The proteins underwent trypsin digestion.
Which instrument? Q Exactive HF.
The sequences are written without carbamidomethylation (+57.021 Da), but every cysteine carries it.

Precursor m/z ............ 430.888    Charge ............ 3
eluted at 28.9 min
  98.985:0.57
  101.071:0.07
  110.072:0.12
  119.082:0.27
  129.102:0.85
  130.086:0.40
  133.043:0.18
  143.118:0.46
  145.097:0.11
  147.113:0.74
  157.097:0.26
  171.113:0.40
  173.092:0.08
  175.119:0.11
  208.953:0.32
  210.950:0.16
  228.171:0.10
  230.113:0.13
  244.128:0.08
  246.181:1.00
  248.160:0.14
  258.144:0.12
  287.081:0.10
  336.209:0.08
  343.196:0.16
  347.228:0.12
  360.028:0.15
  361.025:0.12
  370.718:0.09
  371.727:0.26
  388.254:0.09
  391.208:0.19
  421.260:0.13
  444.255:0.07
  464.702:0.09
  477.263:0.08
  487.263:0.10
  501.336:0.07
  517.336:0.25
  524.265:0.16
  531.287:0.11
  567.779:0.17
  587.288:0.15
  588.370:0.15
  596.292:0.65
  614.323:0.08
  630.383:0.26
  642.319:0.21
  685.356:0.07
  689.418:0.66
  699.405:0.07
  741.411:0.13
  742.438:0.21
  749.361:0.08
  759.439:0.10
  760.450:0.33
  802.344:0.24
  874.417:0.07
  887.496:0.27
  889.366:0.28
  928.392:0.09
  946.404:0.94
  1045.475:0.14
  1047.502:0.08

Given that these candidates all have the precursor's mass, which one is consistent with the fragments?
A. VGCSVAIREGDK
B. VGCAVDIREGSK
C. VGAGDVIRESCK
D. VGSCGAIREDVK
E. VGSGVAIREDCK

Pick D, VGSCGAIREDVK. Count the b and y ions that match: 6 for A, 4 for B, 4 for C, 11 for D and 7 for E.

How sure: 99%
Fragment matches: y2 at 246.181, a2 at 129.102, y1 at 147.113, y11^2 at 596.292, y1-NH3 at 130.086, y8 at 887.496, b2 at 157.097, immonium C(cam) at 133.043, y10^2 at 567.779, y9^2 at 524.265, y3-H2O at 343.196, y11-H2O^2 at 587.288, b10 at 1045.475, y6-H2O at 741.411, y2-H2O at 228.171, y6 at 759.439, b3 at 244.128, y8^2 at 444.255
Probably mixed in: VATAAVVTK, 2+, precursor 430.27. Ions: b2 at 171.113, y2 at 248.160, y3 at 347.228, y5 at 517.336, y6 at 588.370, y7 at 689.418